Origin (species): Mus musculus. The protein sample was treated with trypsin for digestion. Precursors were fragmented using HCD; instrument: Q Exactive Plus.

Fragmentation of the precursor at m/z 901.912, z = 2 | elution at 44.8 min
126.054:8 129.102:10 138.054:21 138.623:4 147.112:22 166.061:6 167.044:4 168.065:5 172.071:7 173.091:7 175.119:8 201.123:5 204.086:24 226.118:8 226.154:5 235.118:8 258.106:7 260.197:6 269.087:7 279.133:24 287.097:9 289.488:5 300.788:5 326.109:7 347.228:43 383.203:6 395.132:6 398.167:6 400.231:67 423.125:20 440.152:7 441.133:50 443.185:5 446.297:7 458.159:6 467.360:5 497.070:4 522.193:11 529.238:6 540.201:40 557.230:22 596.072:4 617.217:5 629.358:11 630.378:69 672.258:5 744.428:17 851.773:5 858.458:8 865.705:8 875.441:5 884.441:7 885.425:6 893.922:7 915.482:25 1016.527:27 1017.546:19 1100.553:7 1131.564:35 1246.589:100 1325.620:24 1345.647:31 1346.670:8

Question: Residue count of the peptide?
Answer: Residue count: 19.

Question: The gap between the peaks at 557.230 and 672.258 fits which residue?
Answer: The gap comes to 115.028. The residue that fits is aspartate (D), residue mass 115.027.

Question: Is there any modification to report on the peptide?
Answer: Nope.

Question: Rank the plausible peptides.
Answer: GGGDGNVDDTGNNPSVSLK
P(correct): 0.99

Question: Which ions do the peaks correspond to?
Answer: y1 147.112, y2 260.197, y3 347.228, y4 446.297, y6 630.378, y7 744.428, y8 858.458, y9 915.482, y10 1016.527, y11 1131.564, y12 1246.589, y13 1345.647, b3 172.071, b4 287.097, b6 458.159, b7 557.230, b8 672.258, y1-H2O 129.102, b4-H2O 269.087, b5-H2O 326.109, b6-H2O 440.152, b6-NH3 441.133, b7-NH3 540.201, a7 529.238, int SL 201.123

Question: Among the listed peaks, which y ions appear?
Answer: y1, y2, y3, y4, y6, y7, y8, y9, y10, y11, y12 and y13.